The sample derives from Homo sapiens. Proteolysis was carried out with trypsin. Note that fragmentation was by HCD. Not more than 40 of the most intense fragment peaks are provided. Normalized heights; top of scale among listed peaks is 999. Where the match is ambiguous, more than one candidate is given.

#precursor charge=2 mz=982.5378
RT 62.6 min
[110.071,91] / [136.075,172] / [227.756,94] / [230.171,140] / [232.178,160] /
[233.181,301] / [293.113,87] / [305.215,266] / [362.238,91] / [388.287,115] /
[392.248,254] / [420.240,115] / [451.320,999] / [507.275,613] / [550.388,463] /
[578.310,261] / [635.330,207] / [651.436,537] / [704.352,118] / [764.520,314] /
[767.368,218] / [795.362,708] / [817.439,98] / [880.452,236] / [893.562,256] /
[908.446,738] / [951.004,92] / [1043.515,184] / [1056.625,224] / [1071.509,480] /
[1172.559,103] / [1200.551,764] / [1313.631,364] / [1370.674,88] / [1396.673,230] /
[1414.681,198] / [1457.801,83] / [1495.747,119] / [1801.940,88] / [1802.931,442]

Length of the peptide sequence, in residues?
Its length is 12 residues.

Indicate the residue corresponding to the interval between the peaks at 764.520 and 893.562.
It works out to 129.042, which fits glutamate (E) (residue mass 129.043).

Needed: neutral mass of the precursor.
That works out to 1963.061 Da: (m/z − 1.00728) × 2.

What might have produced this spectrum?
(tmtpro)-SDAGC(cam)LYELTVK(tmtpro)
How sure: near certain
Not ruled out: none close

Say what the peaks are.
451.320 (y1) | 550.388 (y2) | 651.436 (y3) | 764.520 (y4) | 893.562 (y5) | 1056.625 (y6) | 1457.801 (y10) | 392.248 (b1) | 507.275 (b2) | 578.310 (b3) | 635.330 (b4) | 795.362 (b5) | 908.446 (b6) | 1071.509 (b7) | 1200.551 (b8) | 1313.631 (b9) | 1414.681 (b10) | 1396.673 (b10-H2O) | 1495.747 (b11-H2O) | 767.368 (a5) | 880.452 (a6) | 1043.515 (a7) | 1172.559 (a8) | 293.113 (internal YE) | 136.075 (imm Y) | 305.215 (cleaved tag)